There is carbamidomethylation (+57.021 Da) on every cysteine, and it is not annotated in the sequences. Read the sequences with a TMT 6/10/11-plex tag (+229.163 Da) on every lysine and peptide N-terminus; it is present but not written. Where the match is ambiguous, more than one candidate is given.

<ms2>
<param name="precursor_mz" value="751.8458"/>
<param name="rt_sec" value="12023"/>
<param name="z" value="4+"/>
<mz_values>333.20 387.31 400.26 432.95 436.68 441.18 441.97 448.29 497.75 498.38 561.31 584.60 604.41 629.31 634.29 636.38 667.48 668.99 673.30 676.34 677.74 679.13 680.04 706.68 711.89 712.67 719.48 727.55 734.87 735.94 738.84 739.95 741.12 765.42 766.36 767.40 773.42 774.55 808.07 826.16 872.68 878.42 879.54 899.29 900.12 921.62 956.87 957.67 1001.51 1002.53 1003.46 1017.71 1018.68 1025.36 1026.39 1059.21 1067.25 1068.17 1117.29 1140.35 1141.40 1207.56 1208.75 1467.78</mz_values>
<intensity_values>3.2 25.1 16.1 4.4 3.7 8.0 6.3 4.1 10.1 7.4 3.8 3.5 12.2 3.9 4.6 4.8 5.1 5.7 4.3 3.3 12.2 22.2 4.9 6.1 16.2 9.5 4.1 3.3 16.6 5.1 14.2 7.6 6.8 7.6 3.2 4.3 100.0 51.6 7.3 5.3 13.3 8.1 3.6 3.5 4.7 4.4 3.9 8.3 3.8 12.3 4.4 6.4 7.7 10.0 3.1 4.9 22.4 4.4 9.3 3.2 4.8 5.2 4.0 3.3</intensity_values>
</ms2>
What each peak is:
- y(3), 333.20
- y(4), 448.29
- y(5), 561.31
- y(6), 676.34
- y(7), 773.42
- y(7)²⁺, 387.31
- y(8), 872.68
- y(9), 1001.51
- y(12)²⁺, 711.89
- y(14)²⁺, 826.16
- b(2), 400.26
- b(4), 584.60
- b(9), 1207.56
- b(9)²⁺, 604.41
- b(11), 1467.78
- b(15)²⁺, 1002.53
- b(16)²⁺, 1067.25
- y(7)+i, 774.55
- b(9)+i, 1208.75
Best candidate: GLPSNNS(ph)LDFLDEEYEVPDLDGTR
Confidence in the match: 65%
Next best: GLPS(ph)NNSLDFLDEEYEVPDLDGTR - 35%
The fragments leave the site open.

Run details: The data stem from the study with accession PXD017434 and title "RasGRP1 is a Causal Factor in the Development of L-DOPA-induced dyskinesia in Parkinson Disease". Sample: Mus musculus. Recorded for this sample: material: striatum; treatment: L-DOPA; extract: phosphopeptide enrichment (Fe-NTA). Proteolysis was carried out with trypsin. Spectra from Orbitrap Fusion, fragmentation method CID. Fragment tolerance: 0.5 m/z.